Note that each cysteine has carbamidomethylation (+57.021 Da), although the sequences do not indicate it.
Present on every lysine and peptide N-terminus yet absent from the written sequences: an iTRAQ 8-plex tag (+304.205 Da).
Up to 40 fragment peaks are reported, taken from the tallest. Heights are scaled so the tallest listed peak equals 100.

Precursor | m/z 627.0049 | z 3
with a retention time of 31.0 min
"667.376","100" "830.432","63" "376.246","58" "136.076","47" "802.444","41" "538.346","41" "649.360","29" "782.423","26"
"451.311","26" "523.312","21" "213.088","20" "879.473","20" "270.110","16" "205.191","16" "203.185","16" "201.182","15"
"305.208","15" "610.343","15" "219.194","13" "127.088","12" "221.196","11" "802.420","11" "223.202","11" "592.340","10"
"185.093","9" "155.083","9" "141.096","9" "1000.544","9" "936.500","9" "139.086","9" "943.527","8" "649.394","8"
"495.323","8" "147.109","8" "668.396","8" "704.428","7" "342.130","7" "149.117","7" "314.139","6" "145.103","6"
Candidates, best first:
#1 AFSGYLGPDESK, probability 99%
Modified residues: only the fixed ones
Calculated monoisotopic mass: 1877.9985 Da
Protein's organism: Mus musculus
Neutral mass: 1877.993 Da
Stretches of unproven order: D9-E10
Identified fragments:
  451.311 y(1)
  538.346 y(2)
  782.423 y(4)
  879.473 y(5)
  936.500 y(6)
  376.246 b(1)
  523.312 b(2)
  610.343 b(3)
  667.376 b(4)
  830.432 b(5)
  943.527 b(6)
  1000.544 b(7)
  649.394 y(3)-H2O
  592.340 b(3)-H2O
  649.360 b(4)-H2O
  495.323 a(2)
  802.444 a(5)
  185.093 internal PD-CO
  213.088 internal PD
  270.110 internal GPD
  342.130 internal PDE
  136.076 Imm-Y

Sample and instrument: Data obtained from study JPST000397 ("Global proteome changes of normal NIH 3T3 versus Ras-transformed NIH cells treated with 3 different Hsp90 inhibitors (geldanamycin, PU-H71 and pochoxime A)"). Sample: Mus musculus. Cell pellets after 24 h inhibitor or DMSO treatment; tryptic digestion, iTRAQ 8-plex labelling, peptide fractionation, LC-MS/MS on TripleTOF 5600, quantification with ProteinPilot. Conditions of this sample: material: cultured fibroblast cells; time: 24 h treatment; medium: DMEM with 10% fetal bovine serum; mixed in run: normal NIH-3T3 and Ras-transformed NIH-3T3 cells treated with vehicle (DMSO), geldanamycin, PU-H71 or pochoxime A. Enzyme: trypsin. The instrument in this experiment was TripleTOF 5600.